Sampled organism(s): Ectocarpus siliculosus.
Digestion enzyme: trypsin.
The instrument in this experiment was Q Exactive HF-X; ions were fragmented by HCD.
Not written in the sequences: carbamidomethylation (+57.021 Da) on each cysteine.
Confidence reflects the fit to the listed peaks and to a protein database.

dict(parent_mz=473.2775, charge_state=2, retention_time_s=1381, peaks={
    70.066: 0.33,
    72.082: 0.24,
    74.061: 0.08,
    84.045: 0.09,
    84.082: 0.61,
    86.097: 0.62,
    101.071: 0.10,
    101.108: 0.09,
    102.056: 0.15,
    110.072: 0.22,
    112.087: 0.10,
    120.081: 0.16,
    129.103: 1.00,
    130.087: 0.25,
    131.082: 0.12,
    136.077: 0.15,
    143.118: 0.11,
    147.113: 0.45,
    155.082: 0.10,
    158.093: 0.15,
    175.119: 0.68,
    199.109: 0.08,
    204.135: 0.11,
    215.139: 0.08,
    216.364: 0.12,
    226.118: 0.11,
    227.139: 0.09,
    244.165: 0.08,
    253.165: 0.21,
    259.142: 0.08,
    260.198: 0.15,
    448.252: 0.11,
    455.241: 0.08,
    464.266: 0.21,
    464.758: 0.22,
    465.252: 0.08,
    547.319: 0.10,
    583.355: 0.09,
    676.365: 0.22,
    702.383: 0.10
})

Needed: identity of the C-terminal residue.
Arginine, symbol R.

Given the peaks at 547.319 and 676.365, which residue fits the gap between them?
The peaks are 129.046 apart, matching glutamine (Q) with deamidation with residue mass 129.043.

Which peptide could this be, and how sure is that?
LRQ[Deamidated]ALSTR
Conf.: almost certain

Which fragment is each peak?
imm. T = 74.061, imm. L/I = 86.097, imm. R-17 = 112.087, y1-17 = 158.093, y1 = 175.119, b2-17 = 253.165, y2-17 = 259.142, precursor-18^2 = 464.266, precursor-17^2 = 464.758, y5 = 547.319, b5 = 583.355, y6 = 676.365